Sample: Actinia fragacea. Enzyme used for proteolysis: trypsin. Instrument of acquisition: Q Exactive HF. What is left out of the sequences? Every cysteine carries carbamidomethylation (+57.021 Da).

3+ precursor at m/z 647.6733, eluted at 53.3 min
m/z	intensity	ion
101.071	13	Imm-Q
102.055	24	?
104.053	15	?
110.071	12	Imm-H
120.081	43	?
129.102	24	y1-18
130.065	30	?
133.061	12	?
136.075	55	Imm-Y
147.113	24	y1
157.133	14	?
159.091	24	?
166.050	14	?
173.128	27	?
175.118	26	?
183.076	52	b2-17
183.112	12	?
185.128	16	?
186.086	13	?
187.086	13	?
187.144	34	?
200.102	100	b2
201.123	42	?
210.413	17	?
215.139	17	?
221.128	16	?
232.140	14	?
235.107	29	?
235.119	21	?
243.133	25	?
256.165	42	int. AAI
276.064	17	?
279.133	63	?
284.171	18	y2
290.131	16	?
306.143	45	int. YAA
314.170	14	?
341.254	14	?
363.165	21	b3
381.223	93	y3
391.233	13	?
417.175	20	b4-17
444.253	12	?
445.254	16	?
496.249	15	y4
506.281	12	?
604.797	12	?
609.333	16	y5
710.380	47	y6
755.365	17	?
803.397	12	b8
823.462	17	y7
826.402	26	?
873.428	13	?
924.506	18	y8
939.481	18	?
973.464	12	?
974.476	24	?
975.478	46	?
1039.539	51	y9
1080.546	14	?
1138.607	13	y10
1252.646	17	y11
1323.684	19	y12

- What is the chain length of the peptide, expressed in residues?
  18 amino acid residues.

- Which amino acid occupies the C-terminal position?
  That is lysine (K).

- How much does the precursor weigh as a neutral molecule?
  The value is 1939.998 Da, the product of (m/z − 1.00728) and 3.

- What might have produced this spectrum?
  AQYAAIANVDTITIDPHK (prob. 99%)

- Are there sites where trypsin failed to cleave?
  Zero.